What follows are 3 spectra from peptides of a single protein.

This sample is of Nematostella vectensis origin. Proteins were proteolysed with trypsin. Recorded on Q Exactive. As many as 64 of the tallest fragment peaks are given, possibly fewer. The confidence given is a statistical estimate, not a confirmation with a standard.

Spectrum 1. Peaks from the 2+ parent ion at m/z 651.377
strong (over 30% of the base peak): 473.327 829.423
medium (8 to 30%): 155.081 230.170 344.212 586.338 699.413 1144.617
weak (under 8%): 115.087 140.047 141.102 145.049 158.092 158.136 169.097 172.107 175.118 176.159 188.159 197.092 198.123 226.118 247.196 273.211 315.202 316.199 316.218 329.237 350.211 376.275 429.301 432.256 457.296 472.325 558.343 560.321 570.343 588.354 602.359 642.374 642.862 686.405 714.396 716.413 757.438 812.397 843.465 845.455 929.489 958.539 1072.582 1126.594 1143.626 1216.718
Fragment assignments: 376.275 = y(1); 473.327 = y(2); 588.354 = y(3); 716.413 = y(4); 845.455 = y(5); 958.539 = y(6); 344.212 = b(1); 457.296 = b(2); 586.338 = b(3); 714.396 = b(4); 829.423 = b(5); 570.343 = y(3)-H2O; 812.397 = b(5)-NH3; 316.218 = a(1); 429.301 = a(2); 558.343 = a(3); 686.405 = a(4); 642.374 = prec-H2O++; 642.862 = prec-NH3++; 230.170 = whole tag
Interpretation: (tmt)-NIEQDPK(tmt) [99%]

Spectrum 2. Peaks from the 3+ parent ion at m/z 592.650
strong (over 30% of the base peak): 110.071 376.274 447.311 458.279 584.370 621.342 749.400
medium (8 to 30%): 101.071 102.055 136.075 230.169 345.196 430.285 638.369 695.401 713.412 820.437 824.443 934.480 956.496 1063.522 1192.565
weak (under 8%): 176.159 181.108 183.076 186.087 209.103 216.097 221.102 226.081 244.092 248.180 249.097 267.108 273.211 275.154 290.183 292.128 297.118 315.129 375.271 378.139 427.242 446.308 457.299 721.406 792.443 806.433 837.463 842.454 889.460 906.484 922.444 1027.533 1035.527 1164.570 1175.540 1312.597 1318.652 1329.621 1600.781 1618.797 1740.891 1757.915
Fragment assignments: 376.274 = y(1); 447.311 = y(2); 584.370 = y(3); 713.412 = y(4); 842.454 = y(5); 956.496 = y(6); 1027.533 = y(7); 1318.652 = y(9); 345.196 = b(1); 458.279 = b(2); 621.342 = b(3); 749.400 = b(4); 820.437 = b(5); 934.480 = b(6); 1063.522 = b(7); 1192.565 = b(8); 1329.621 = b(9); 695.401 = y(4)-H2O; 824.443 = y(5)-H2O; 1175.540 = b(8)-NH3; 1312.597 = b(9)-NH3; 430.285 = a(2); 721.406 = a(4); 792.443 = a(5); 906.484 = a(6); 1035.527 = a(7); 1164.570 = a(8); 181.108 = int. HA-CO; 186.087 = int. AN; 209.103 = int. HA; 216.097 = int. NE-CO; 226.081 = int. NE-H2O; 244.092 = int. NE; 249.097 = int. EH-H2O; 267.108 = int. EH; 292.128 = int. YQ; 297.118 = int. ANE-H2O; 315.129 = int. ANE; 101.071 = imm(Q); 102.055 = imm(E); 110.071 = imm(H); 136.075 = imm(Y); 230.169 = whole tag
Interpretation: (tmt)-DIYQANEEHAK(tmt) [99%]

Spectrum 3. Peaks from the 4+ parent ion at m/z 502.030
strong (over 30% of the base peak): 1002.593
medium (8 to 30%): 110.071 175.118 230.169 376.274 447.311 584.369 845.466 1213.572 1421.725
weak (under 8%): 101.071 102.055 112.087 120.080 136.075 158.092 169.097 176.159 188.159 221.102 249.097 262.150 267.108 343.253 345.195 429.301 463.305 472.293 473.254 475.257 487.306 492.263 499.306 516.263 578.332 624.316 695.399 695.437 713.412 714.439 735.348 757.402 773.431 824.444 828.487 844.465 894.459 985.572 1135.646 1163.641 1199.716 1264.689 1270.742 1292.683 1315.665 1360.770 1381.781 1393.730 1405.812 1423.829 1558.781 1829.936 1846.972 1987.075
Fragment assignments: 376.274 = y(1); 447.311 = y(2); 584.369 = y(3); 713.412 = y(4); 1199.716 = y(6); 1270.742 = y(7); 345.195 = b(1); 492.263 = b(2); 735.348 = b(4); 1163.641 = b(6); 1292.683 = b(7); 1421.725 = b(8); 1558.781 = b(9); 429.301 = y(2)-H2O; 695.399 = y(4)-H2O; 824.444 = y(5)-H2O; 1381.781 = y(8)-NH3; 1135.646 = a(6); 1264.689 = a(7); 1393.730 = a(8); 101.071 = imm(Q); 102.055 = imm(E); 110.071 = imm(H); 120.080 = imm(F); 230.169 = whole tag
Interpretation: (tmt)-DFDQAK(tmt)EEHAK(tmt) [99%]

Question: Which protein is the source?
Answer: W2 domain-containing protein (NEMVEDRAFT_v1g218444, A7SW76).

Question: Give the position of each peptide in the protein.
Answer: NIEQDPK (359-365), DIYQANEEHAK (386-396), DFDQAKEEHAK (484-494).

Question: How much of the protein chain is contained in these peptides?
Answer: 29 of 1229 residues; coverage 2%.